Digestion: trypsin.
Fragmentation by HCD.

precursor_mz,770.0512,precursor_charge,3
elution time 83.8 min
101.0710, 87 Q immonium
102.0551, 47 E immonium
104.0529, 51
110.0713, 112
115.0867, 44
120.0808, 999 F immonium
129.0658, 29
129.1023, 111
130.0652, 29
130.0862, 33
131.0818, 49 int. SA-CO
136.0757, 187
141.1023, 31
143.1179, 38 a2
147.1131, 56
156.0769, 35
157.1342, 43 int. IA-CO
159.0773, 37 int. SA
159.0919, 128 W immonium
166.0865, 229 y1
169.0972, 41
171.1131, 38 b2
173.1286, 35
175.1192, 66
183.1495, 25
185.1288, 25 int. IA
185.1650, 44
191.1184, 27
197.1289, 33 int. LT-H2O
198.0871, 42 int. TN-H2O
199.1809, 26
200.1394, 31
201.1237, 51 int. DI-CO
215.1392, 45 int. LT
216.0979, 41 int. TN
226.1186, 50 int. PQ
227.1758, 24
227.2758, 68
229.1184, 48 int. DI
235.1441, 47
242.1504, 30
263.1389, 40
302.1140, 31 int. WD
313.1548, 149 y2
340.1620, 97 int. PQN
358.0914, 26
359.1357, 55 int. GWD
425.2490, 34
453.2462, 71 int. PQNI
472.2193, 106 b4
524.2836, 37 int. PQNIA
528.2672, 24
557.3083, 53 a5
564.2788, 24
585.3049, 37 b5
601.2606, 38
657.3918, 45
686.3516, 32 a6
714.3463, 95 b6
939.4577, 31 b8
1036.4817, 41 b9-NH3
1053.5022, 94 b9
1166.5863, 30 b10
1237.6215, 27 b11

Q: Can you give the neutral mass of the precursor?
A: The value is 2307.132 Da, the product of (m/z − 1.00728) and 3.

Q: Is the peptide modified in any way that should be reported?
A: No modifications to list.

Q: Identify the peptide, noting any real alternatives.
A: LGWDIEPQNIALTNGSQSAFF
Probability: 0.99

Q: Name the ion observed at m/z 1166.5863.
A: It is b10 at m/z 1166.5863: the first 10 residues (LGWDIEPQNI), charge 1+.

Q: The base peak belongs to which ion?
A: The ion observed at m/z 120.0808 is F immonium. It represents the immonium ion of phenylalanine.

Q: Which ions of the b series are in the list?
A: b2, b4, b5, b6, b8, b9, b10 and b11.